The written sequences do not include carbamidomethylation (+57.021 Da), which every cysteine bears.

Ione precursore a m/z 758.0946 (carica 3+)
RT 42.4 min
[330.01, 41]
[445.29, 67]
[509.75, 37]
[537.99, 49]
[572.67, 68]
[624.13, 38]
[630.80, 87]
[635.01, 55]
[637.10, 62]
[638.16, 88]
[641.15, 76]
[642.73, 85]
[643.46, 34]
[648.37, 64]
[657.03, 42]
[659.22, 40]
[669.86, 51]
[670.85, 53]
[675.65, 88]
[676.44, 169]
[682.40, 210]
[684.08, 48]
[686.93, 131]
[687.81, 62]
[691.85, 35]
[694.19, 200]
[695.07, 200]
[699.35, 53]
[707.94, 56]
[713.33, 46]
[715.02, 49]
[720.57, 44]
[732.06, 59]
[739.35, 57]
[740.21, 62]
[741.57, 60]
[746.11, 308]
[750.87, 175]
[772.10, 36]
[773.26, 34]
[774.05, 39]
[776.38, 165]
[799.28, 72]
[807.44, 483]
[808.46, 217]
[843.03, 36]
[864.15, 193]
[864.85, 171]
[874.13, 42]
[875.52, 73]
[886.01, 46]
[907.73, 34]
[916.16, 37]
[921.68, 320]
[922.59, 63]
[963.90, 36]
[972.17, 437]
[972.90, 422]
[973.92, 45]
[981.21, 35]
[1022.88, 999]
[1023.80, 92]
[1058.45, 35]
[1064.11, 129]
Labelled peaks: 445.29 -> y4; 776.38 -> y7; 875.52 -> y8; 694.19 -> y12++; 750.87 -> y13++; 807.44 -> y14++; 864.15 -> y15++; 921.68 -> y16++; 972.17 -> y17++; 1022.88 -> y18++; 682.40 -> y18+++; 659.22 -> b6; 699.35 -> b12++; 642.73 -> b11++ or y17-H2O+++
Interpretation: DLTTDLLINERIVTTEARAK
Confidence in the match: 0.99
Modified residues: none; Chemical formula: C97H170N28O34; Calculated mass: 2271.2434 Da; Explained intensity: 47%; Cleavages seen: 10 of 19; Stretches of unproven order: D1-L2, N9-I12, T14-E16, A17-K20

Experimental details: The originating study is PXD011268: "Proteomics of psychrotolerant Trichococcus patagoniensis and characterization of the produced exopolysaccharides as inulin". Organism(s): Trichococcus patagoniensis. Sample conditions: strain: DSM 18806T; material: cells; treatment: growth at 0 °C; extract: French press lysate, in-gel tryptic digest; fraction: gel slice d. Digestion of the proteins employed trypsin. Recorded with CID fragmentation (instrument: LTQ Orbitrap). The fragment scans are low resolution (about ±0.5 m/z).